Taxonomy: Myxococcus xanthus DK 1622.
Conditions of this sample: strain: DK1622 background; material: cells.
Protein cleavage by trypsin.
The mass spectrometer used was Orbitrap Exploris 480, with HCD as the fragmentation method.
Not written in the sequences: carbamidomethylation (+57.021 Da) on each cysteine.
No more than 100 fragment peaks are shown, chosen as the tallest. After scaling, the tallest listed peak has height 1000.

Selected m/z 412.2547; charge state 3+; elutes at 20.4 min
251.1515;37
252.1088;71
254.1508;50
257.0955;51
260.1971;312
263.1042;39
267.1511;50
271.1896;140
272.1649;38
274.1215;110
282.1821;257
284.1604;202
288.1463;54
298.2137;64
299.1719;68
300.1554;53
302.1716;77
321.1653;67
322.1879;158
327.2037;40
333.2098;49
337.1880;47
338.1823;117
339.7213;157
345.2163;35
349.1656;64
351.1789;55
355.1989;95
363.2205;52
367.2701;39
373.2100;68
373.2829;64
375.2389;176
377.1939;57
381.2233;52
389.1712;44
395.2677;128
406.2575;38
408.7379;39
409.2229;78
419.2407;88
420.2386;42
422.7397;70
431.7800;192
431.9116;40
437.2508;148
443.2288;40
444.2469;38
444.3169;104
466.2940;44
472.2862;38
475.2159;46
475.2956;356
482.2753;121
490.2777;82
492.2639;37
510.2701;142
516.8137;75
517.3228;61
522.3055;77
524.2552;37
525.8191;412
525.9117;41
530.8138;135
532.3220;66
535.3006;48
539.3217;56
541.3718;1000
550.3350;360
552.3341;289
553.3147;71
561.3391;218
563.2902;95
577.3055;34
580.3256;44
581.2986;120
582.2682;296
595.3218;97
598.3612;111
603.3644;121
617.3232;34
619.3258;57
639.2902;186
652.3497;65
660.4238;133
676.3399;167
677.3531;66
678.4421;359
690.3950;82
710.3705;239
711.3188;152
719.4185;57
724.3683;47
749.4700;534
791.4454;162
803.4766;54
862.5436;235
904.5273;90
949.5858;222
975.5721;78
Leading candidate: LATSLAHPAILK [firm]
Mods: none
Molecular formula: C57H99N15O15
Monoisotopic mass: 1233.7445 Da
Error: -1.8 ppm
Matched intensity: 52%
Backbone bonds with an ion: 10 of 11
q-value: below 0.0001
Observed mass: 1233.742 Da
Residues whose order the peaks leave open: L11-K12
Matched peaks: 260.1971 = y2, 271.1896 = y5²⁺, 282.1821 = internal PAI, 284.1604 = internal TSL-H2O, 298.2137 = internal AIL, 302.1716 = internal TSL, 322.1879 = internal LAH, 339.7213 = y6²⁺, 345.2163 = a4, 355.1989 = b4-H2O, 373.2100 = b4, 373.2829 = y3, 375.2389 = y7²⁺, 377.1939 = internal AHPA, 395.2677 = internal PAIL, 406.2575 = p-H2O³⁺, 409.2229 = internal SLAH, 419.2407 = internal LAHP, 422.7397 = b9-H2O²⁺, 431.7800 = y8²⁺, 444.3169 = y4, 466.2940 = y9-H2O²⁺, 475.2956 = y9²⁺, 516.8137 = y10-H2O²⁺, 525.8191 = y10²⁺, 539.3217 = b6-H2O, 541.3718 = y5, 552.3341 = y11-H2O²⁺, 561.3391 = y11²⁺, 749.4700 = y7, 791.4454 = b8, 862.5436 = y8, 949.5858 = y9, 975.5721 = b10